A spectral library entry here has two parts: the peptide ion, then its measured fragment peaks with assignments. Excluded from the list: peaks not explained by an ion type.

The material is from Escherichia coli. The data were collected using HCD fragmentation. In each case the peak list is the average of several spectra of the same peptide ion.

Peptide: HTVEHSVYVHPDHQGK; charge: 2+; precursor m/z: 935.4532
add_peak(211.119, 9) [a2] add_peak(221.103, 9) [b2-18] add_peak(239.114, 60) [b2] add_peak(266.125, 16) [internal HQ] add_peak(314.182, 11) [y3-18] add_peak(315.166, 13) [y3-17]
add_peak(320.172, 8) [b3-18] add_peak(332.193, 18) [y3] add_peak(338.182, 13) [b3] add_peak(439.230, 6) [a4] add_peak(449.214, 12) [b4-18] add_peak(467.225, 32) [b4]
add_peak(469.252, 53) [y4] add_peak(478.204, 16) [internal PDHQ] add_peak(535.226, 6) [internal PDHQG] add_peak(576.289, 12) [a5] add_peak(584.279, 11) [y5] add_peak(604.284, 19) [b5]
add_peak(663.321, 20) [y6-18] add_peak(664.314, 9) [y6-18 M+1] add_peak(673.305, 11) [b6-18] add_peak(681.331, 100) [y6] add_peak(691.315, 13) [b6] add_peak(769.861, 8) [b13^2]
add_peak(772.373, 16) [b7-18] add_peak(790.384, 15) [b7] add_peak(800.380, 15) [y7-18] add_peak(816.396, 12) [y14^2] add_peak(818.390, 34) [y7] add_peak(833.889, 14) [b14^2]
add_peak(862.400, 10) [b15^2] add_peak(866.923, 13) [y15^2] add_peak(917.451, 24) [y8] add_peak(926.448, 62) [prec-18^2] add_peak(953.447, 23) [b8] add_peak(1024.522, 7) [a9]
add_peak(1034.506, 12) [b9-18] add_peak(1052.515, 37) [b9] add_peak(1080.522, 24) [y9] add_peak(1161.580, 12) [y10-18] add_peak(1171.564, 12) [b10-18] add_peak(1179.591, 13) [y10]
add_peak(1189.576, 38) [b10] add_peak(1266.623, 27) [y11] add_peak(1401.654, 20) [b12] add_peak(1403.682, 27) [y12] add_peak(1532.723, 16) [y13] add_peak(1631.792, 15) [y14]
Conf.: 99%

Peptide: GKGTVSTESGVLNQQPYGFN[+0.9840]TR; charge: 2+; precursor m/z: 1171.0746
add_peak(175.119, 8) [y1] add_peak(186.124, 4) [b2] add_peak(226.118, 2) [b3-17] add_peak(276.167, 100) [y2] add_peak(326.183, 2) [b4-18] add_peak(344.193, 4) [b4]
add_peak(391.194, 13) [y3] add_peak(415.267, 3) [a5] add_peak(425.251, 5) [b5-18] add_peak(443.261, 8) [b5] add_peak(512.284, 2) [b6-18] add_peak(530.293, 3) [b6]
add_peak(538.263, 3) [y4] add_peak(595.283, 8) [y5] add_peak(631.342, 2) [b7] add_peak(742.373, 3) [b8-18] add_peak(760.382, 6) [b8] add_peak(829.408, 2) [b9-18]
add_peak(847.415, 5) [b9] add_peak(855.400, 39) [y7] add_peak(904.437, 3) [b10] add_peak(966.436, 3) [y8-17] add_peak(975.508, 3) [a11] add_peak(983.459, 7) [y8]
add_peak(1003.505, 12) [b11] add_peak(1094.492, 3) [y9-17] add_peak(1111.519, 6) [y9] add_peak(1162.073, 9) [prec-18^2] add_peak(1162.567, 17) [prec-17^2] add_peak(1225.561, 14) [y10]
add_peak(1230.630, 4) [b13] add_peak(1338.646, 17) [y11] add_peak(1358.690, 7) [b14] add_peak(1437.711, 4) [y12] add_peak(1468.734, 3) [b15-18] add_peak(1469.727, 5) [b15-17]
add_peak(1486.751, 16) [b15] add_peak(1494.734, 11) [y13] add_peak(1581.767, 17) [y14] add_peak(1710.810, 9) [y15] add_peak(1746.863, 3) [b17] add_peak(1811.858, 9) [y16]
add_peak(1881.867, 2) [y17-17] add_peak(1898.895, 21) [y17] add_peak(1950.957, 4) [b19] add_peak(1997.966, 5) [y18] add_peak(2048.952, 3) [b20-17] add_peak(2065.993, 15) [b20]
Conf.: 99%

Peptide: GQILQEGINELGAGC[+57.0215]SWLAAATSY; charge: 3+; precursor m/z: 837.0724
add_peak(133.043, 6) [C(cam) immonium] add_peak(136.076, 45) [Y immonium] add_peak(143.082, 10) [internal AA] add_peak(155.082, 6) [internal AT-18] add_peak(159.092, 38) [W immonium] add_peak(161.093, 14) [internal TS-28]
add_peak(169.061, 19) [b2-17] add_peak(171.077, 8) [internal TS-18] add_peak(173.092, 6) [internal AT] add_peak(182.081, 87) [y1] add_peak(185.129, 7) [internal LA] add_peak(186.088, 100) [b2]
add_peak(189.087, 30) [internal TS] add_peak(214.119, 6) [internal AAA] add_peak(226.082, 7) [internal NE-18] add_peak(226.119, 11) [internal AAT-18] add_peak(227.176, 6) [internal IL] add_peak(244.093, 14) [internal NE]
add_peak(244.129, 7) [internal AAT] add_peak(251.104, 13) [y2-18] add_peak(258.108, 6) [internal QE] add_peak(269.113, 81) [y2] add_peak(274.119, 7) [internal SW] add_peak(299.172, 74) [b3]
add_peak(315.130, 9) [internal QEG] add_peak(315.167, 6) [internal AAAT] add_peak(352.151, 6) [y3-18] add_peak(370.161, 14) [y3] add_peak(387.203, 6) [internal SWL] add_peak(412.256, 23) [b4]
add_peak(423.188, 6) [y4-18] add_peak(494.226, 7) [y5-18] add_peak(523.289, 6) [b5-17] add_peak(540.317, 11) [b5] add_peak(565.259, 6) [y6-18] add_peak(669.358, 14) [b6]
add_peak(726.378, 9) [b7] add_peak(822.444, 6) [b8-17] add_peak(839.464, 16) [b8] add_peak(953.499, 8) [b9] add_peak(1065.524, 9) [b10-17] add_peak(1082.549, 25) [b10]
Conf.: 99%